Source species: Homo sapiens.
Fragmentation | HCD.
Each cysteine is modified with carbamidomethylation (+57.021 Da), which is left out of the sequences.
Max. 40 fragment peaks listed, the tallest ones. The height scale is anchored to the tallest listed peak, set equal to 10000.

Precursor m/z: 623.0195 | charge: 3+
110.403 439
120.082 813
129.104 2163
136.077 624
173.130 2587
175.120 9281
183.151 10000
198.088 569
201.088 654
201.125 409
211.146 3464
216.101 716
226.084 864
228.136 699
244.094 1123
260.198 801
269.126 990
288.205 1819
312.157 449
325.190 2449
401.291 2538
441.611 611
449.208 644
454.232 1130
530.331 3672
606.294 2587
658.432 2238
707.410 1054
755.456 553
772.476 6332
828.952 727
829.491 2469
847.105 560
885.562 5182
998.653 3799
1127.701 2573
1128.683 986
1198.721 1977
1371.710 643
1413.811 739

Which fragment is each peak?
y1 at 175.120 | y2 at 288.205 | y3 at 401.291 | y4 at 530.331 | y5 at 658.432 | y6 at 772.476 | y7 at 885.562 | y8 at 998.653 | y9 at 1127.701 | y10 at 1198.721 | y13 at 1413.811 | y13++ at 707.410 | y15++ at 828.952 | b2 at 211.146 | b3 at 325.190 | b4 at 454.232 | y6-NH3 at 755.456 | a2 at 183.151 | internal GGT-H2O at 198.088 | internal AE at 201.088 | internal GGT at 216.101 | internal NE-H2O at 226.084 | internal LN at 228.136 | internal NE at 244.094

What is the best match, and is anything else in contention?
{"PLNEGGTAELLNKEILR": 0.99}

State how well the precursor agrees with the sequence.
Theoretical m/z 623.0143; mass error +8.3 ppm.

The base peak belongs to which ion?
m/z 183.151, ion a2, the first 2 residues (PL), charge 1+, minus CO.